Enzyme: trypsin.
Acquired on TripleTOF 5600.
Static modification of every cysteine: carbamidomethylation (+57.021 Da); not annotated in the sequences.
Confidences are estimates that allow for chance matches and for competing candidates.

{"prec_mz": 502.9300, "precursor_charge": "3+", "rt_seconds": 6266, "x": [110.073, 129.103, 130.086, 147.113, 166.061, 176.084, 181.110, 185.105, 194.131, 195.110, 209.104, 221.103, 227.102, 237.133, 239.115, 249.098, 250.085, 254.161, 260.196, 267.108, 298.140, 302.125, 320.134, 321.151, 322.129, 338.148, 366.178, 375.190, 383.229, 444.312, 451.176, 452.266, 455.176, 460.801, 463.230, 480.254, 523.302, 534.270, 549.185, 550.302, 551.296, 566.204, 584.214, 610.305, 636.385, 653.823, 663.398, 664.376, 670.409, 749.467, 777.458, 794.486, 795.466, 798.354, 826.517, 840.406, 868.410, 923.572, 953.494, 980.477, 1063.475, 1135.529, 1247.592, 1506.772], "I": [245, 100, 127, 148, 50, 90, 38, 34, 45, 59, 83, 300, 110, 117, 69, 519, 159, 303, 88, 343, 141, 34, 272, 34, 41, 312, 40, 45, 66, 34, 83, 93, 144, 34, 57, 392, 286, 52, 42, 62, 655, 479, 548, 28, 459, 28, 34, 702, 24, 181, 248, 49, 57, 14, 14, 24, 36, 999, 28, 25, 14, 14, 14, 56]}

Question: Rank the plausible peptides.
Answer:
1. EHAMDPRPEAIIK, probability 0.99

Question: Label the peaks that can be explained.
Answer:
- imm H, 110.073
- y1-H2O, 129.103
- y1-NH3, 130.086
- y1, 147.113
- int. HA-CO, 181.110
- int. HA, 209.104
- int. PE, 227.102
- a2, 239.115
- b2-H2O, 249.098
- int. PR, 254.161
- y2, 260.196
- b2, 267.108
- int. PEA, 298.140
- b3-H2O, 320.134
- b3, 338.148
- y4, 444.312
- b4-H2O, 451.176
- int. PRPE, 480.254
- int. PRPEA, 551.296
- b5-H2O, 566.204
- b5, 584.214
- int. PRPEAI, 664.376
- y6, 670.409
- y7, 826.517
- y8, 923.572
- b9, 1063.475
- b11, 1247.592
- p, 1506.772

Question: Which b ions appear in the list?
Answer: b2, b3, b5, b9 and b11.

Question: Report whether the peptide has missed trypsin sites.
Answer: No site was missed.